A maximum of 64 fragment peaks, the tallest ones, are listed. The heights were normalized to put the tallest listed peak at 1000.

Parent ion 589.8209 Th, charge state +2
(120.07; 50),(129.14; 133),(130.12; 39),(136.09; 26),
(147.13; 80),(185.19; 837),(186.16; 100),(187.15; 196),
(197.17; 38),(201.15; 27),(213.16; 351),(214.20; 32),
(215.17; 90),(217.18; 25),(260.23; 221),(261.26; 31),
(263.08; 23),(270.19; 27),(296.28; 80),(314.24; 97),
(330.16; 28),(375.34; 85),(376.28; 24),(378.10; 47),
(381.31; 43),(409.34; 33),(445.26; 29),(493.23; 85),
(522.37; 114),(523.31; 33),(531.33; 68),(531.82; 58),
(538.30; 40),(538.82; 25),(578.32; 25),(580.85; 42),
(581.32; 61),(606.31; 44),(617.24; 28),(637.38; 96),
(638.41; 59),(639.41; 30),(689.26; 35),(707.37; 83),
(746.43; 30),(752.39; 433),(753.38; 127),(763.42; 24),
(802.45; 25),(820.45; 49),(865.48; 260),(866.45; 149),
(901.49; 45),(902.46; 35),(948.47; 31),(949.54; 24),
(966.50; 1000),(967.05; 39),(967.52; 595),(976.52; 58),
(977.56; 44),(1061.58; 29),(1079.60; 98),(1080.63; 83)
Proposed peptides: {"VLTLDDFDLK": "almost certain"}
Precursor error: +3.6 ppm
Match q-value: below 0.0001
Protein match: Phosphoglycerate kinase (pgk, A9A1Y3)
Location: 9-18
Taxon: Nitrosopumilus maritimus
What each peak is:
y_1 147.13
y_2 260.23
y_3 375.34
y_4 522.37
y_5 637.38
y_6 752.39
y_7 865.48
y_8 966.50
y_9 1079.60
b_2 213.16
b_3 314.24
y_1-H2O 129.14
y_8-H2O 948.47
y_9-H2O 1061.58
b_3-H2O 296.28
b_4-H2O 409.34
b_8-H2O 901.49
a_2 185.19
parent-H2O 2+ 580.85
F immonium 120.07
y_3 iso1 376.28
y_4 iso1 523.31
y_6 iso1 753.38
y_7 iso1 866.45
y_9 iso1 1080.63

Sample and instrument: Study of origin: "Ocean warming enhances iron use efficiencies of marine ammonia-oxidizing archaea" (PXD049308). The sample originates from Nitrosopumilus maritimus SCM1. Conditions of this sample: strain: SCM1; material: whole cells; medium: trace metal clean medium with 1 mM ammonia. Peptides were generated by digestion with trypsin. Data acquired on Orbitrap Fusion. MS2 resolution: low (0.5 m/z tolerance).